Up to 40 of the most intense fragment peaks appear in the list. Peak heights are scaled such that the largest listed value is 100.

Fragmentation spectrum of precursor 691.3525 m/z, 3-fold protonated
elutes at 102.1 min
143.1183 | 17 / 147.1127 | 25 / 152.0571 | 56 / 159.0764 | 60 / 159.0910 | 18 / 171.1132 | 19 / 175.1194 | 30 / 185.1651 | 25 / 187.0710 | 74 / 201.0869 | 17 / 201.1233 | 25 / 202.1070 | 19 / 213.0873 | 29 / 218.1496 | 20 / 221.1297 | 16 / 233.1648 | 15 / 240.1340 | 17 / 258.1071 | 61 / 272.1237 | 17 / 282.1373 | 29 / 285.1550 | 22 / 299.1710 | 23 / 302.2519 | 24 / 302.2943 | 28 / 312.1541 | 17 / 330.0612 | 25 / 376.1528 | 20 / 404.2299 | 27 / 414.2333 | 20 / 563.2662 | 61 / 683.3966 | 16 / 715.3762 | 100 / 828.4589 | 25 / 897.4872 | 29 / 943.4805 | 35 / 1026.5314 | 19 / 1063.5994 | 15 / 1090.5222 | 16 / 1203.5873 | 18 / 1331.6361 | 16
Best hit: DAAAELGIQLM[Oxidation]DLPDVWAK
P(correct): 0.99
Other possibilities: none
Elemental formula: C92H146N22O30S
Calculated monoisotopic mass: 2071.0296 Da
Share of listed intensity explained: 56%
Bonds covered: 9 of 18
Source protein: D-3-phosphoglycerate dehydrogenase (PGDH, D7FJJ0)
Protein positions: 257-275
Taxon: Ectocarpus siliculosus
Order not shown by the fragments: D1-A2, A4-L10, P14-V16
Labelled peaks: 143.1183 = int. LG-CO; 147.1127 = y1; 159.0764 = a2; 159.0910 = imm(W); 171.1132 = int. LG; 187.0710 = b2; 201.0869 = int. AE; 201.1233 = y2-NH3; 213.0873 = int. PD; 218.1496 = y2; 258.1071 = b3; 272.1237 = int. AAE; 299.1710 = int. GIQ; 312.1541 = int. PDV; 376.1528 = int. LM[Oxidation]D; 404.2299 = y3; 715.3762 = y6; 828.4589 = y7; 943.4805 = y8; 1090.5222 = y9

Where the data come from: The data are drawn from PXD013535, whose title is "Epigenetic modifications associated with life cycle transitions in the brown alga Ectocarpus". Sample origin: Ectocarpus siliculosus. Sample details: strain: Ec32; material: histones from isolated nuclei; extract: acid-extracted histones, SDS-PAGE gel band, protease digest. The proteins underwent trypsin digestion. Fragment spectra were generated by HCD and measured on Q Exactive HF-X.